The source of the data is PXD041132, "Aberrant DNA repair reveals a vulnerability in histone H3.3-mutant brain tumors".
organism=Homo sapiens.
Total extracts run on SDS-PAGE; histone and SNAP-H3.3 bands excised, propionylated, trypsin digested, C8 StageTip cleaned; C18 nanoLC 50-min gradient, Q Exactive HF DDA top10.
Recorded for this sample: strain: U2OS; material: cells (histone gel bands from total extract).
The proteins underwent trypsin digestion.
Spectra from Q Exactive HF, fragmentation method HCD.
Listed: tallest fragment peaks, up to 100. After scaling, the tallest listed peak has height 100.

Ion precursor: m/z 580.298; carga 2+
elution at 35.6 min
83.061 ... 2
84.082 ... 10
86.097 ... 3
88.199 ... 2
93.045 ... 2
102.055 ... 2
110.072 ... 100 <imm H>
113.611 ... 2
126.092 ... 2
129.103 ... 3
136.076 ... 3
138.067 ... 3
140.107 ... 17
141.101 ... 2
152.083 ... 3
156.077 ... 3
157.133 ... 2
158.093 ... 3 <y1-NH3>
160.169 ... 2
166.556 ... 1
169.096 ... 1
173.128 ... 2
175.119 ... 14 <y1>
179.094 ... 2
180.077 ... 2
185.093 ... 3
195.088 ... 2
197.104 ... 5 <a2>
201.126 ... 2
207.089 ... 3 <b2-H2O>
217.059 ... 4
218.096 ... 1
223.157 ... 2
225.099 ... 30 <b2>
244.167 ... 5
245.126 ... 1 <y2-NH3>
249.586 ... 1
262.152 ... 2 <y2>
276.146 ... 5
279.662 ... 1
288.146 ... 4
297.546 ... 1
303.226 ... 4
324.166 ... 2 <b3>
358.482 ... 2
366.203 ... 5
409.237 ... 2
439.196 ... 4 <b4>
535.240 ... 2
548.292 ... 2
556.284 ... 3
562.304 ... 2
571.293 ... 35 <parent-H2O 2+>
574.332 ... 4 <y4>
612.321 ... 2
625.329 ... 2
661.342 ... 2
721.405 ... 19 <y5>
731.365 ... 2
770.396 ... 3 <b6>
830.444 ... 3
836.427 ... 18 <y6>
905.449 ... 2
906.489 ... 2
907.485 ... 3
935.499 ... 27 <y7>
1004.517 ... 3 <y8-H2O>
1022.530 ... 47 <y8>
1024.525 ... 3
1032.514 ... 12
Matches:
* HSVDFK[+56.0262]QSR: highly likely, 90%
Formula: C50H78N16O16 | Calculated mass: 1158.5782 Da | Share of listed intensity explained: 68% | Bonds covered: 8 of 8 | Species: Homo sapiens | Residues the ladder does not order: none